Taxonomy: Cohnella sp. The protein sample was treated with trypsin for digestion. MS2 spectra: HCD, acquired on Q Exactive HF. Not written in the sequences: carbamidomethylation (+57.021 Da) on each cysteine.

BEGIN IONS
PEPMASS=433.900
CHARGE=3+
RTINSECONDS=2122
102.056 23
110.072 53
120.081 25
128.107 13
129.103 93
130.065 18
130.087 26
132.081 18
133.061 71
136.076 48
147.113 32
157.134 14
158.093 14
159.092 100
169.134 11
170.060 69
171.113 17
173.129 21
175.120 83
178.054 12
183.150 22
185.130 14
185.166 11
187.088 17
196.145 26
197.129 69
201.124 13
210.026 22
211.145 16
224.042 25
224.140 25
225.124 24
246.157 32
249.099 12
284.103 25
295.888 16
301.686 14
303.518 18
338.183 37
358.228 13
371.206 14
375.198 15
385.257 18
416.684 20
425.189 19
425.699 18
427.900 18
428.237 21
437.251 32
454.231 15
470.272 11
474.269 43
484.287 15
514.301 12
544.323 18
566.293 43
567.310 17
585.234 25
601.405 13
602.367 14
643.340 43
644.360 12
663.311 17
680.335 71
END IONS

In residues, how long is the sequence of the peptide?
It has 11 residues.

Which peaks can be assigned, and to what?
y(1) +R (175.120) | y(2) +A (246.157) | y(3) +E (375.198) | y(4) +V (474.269) | y(5) +K (602.367) | y(5)^2 (301.686) | y(6)^2 +L (358.228) | y(1)-NH3 (158.093) | precursor-H2O^3 (427.900) | immonium E (102.056) | immonium H (110.072) | immonium F (120.081) | precursor-H2O^3+i (428.237)

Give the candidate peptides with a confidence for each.
HGQFDLKVEAR
Match probability: 0.99

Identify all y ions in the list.
y1, y2, y3, y4, y5 and y6.

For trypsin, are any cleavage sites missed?
1, namely after K7.